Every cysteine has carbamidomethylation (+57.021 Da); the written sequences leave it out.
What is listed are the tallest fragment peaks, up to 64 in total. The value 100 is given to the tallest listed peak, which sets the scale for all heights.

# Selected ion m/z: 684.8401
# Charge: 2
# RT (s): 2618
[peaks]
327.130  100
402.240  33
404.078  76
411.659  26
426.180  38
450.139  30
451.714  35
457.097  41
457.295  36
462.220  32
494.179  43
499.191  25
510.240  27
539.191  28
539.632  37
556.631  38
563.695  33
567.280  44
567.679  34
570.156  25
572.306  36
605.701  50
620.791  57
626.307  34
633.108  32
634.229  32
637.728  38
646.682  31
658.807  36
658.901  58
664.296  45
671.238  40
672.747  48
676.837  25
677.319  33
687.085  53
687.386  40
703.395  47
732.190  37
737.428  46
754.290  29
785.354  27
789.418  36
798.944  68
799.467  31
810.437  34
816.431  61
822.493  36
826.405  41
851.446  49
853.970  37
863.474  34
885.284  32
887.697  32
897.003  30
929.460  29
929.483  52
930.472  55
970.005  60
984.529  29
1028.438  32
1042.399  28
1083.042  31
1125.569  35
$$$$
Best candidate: PDNINEGQVQVR (prob. 30%)
Neutral mass: 1367.666 Da
Fragment matches:
| m/z | ion |
|---|---|
| 327.130 | b3 |
| 402.240 | y3 |
| 929.483 | y8 |

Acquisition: Sample details: organism: Macaca fascicularis; material: sperm. Proteins were subjected to digestion with trypsin. Source instrument: timsTOF Pro.